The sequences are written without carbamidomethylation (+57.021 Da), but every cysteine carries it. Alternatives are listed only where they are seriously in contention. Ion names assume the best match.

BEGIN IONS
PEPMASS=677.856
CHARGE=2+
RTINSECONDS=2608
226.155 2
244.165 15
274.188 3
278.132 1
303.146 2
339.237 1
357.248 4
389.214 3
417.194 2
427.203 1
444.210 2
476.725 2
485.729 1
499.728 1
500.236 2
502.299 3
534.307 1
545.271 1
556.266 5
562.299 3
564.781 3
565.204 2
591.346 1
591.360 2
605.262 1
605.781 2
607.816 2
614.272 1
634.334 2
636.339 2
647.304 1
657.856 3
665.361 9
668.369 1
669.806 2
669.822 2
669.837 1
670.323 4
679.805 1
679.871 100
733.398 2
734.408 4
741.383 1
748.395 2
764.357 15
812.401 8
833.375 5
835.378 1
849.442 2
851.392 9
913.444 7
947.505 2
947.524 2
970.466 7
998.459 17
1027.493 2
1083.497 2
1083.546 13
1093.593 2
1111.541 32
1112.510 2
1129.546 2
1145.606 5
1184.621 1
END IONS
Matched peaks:
y_2+ +PK	244.165
y_3+ +L	357.248
y_5+ +SF	591.346
b_4+	562.299
b_6+ +SD	764.357
b_7+ +S	851.392
b_8+ +F	998.459
b_8++	499.728
b_9+ +L	1111.541
b_9++	556.266
y_2-H2O+	226.155
y_3-H2O+	339.237
b_2-NH3+	303.146
b_4-NH3+	545.271
b_7-H2O+	833.375
b_7-H2O++	417.194
a_8+	970.466
a_9+	1083.546
Plausible peptides: {"YRIESDSFLPK": 0.99}
Chemical formula: C62H95N15O19; Monoisotopic mass: 1353.6929 Da; Matched intensity: 40%; Precursor neutral mass: 1353.697 Da; Residues whose order the peaks leave open: Y1-E4, S5-D6, P10-K11

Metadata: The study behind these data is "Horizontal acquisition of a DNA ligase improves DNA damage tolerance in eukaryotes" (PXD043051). Species sampled: Adineta vaga. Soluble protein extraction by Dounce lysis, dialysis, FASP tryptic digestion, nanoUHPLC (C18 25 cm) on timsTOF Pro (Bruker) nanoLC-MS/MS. The proteins were cleaved with trypsin. Instrument | timsTOF Pro.